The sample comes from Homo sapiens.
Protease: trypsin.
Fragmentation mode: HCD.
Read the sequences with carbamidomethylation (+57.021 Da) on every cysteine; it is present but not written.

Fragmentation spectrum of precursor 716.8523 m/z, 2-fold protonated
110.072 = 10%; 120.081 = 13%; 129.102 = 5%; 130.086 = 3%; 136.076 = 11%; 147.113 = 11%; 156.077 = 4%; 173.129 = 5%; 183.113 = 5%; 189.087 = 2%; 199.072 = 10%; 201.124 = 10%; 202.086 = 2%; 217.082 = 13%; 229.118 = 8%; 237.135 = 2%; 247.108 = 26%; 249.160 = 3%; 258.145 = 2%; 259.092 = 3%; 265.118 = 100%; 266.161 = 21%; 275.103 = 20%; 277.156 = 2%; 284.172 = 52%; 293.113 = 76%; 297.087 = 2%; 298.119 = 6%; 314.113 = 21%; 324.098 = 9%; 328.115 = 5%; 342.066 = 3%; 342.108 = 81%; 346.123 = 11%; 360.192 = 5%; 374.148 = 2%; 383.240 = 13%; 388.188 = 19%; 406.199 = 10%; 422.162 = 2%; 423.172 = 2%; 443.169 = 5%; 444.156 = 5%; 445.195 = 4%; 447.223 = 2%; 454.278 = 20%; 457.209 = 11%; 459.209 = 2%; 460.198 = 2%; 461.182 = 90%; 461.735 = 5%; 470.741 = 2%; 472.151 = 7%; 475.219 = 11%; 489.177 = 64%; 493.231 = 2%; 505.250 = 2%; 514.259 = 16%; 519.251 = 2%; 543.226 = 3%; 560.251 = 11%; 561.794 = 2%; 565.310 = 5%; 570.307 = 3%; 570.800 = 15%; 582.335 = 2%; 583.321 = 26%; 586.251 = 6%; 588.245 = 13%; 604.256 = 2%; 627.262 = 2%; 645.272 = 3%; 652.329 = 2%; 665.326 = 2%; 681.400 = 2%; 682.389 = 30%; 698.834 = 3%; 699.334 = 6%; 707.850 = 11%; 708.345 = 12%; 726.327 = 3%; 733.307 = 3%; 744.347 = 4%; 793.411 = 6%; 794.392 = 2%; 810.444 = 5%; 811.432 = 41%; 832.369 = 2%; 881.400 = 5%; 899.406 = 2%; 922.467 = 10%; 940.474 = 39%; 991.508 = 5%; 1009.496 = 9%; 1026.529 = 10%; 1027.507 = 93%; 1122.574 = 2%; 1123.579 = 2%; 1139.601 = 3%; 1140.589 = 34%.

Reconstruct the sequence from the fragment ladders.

The 2+ precursor at m/z 716.8523 corresponds to a neutral mass of 1431.690 Da.

y series, read from the C-terminus, starting from water plus a proton (19.018):
y1 147.113: +128.095 = K
y2 284.172: +137.059 = H
y3 383.240: +99.068 = V
y4 454.278: +71.038 = A
y5 583.321: +129.043 = possibly E
y6 682.389: +99.068 = V
y7 811.432: +129.043 = E
y8 940.474: +129.042 = E
y9 1027.507: +87.033 = S
y10 1140.589: +113.082 = L/I
What is left from the last y ion to MH+: 292.11 = a gap that could be E + Y

From a start of one proton (1.007), the b ions read from the N-terminal end:
b2 293.113: +292.106 = a gap that could be E + Y
b3 406.199: +113.086 = L/I
b4 493.231: +87.032 = S

What the steps support is (292.106 Da)LSEEV(129.043 Da)AVHK; they leave the rest open. Leu and Ile weigh the same, so both are written L.

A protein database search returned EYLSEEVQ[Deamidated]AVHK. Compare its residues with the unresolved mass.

EY accounts for the 292.106 gap (calc. 292.106).
Q[Deamidated] accounts for the 129.043 gap (calc. 129.043).
Whole peptide: calculated 1431.688 Da, measured 1431.690.

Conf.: 99%
Explained peaks:
m/z 147.113: y1 +K
m/z 284.172: y2 +H
m/z 383.240: y3 +V
m/z 454.278: y4 +A
m/z 583.321: y5 +Q[Deamidated]
m/z 682.389: y6 +V
m/z 811.432: y7 +E
m/z 940.474: y8 +E
m/z 470.741: y8^2
m/z 1027.507: y9 +S
m/z 514.259: y9^2
m/z 1140.589: y10 +L
m/z 570.800: y10^2
m/z 652.329: y11^2 +Y
m/z 293.113: b2 +EY
m/z 406.199: b3 +L
m/z 493.231: b4 +S
m/z 129.102: y1-18
m/z 130.086: y1-17
m/z 266.161: y2-18
m/z 922.467: y8-18
m/z 461.735: y8-18^2
m/z 1009.496: y9-18
m/z 505.250: y9-18^2
m/z 1122.574: y10-18
m/z 561.794: y10-18^2
m/z 275.103: b2-18
m/z 388.188: b3-18
m/z 475.219: b4-18
m/z 604.256: b5-18
m/z 733.307: b6-18
m/z 832.369: b7-18
m/z 265.118: a2
m/z 707.850: prec-18^2
m/z 708.345: prec-17^2
m/z 173.129: int(LS-28)
m/z 183.113: int(LS-18)
m/z 189.087: int(SE-28)
m/z 199.072: int(SE-18)
m/z 201.124: int(LS)
m/z 217.082: int(SE)
m/z 229.118: int(EV)
m/z 237.135: int(VH)
m/z 249.160: int(YL-28)
m/z 259.092: int(EE)
m/z 277.156: int(YL)
m/z 328.115: int(SEE-18)
m/z 346.123: int(SEE)
m/z 445.195: int(SEEV)
m/z 459.209: int(LSEE)
m/z 110.072: H immonium
m/z 136.076: Y immonium
m/z 1123.579: y10-18 isotope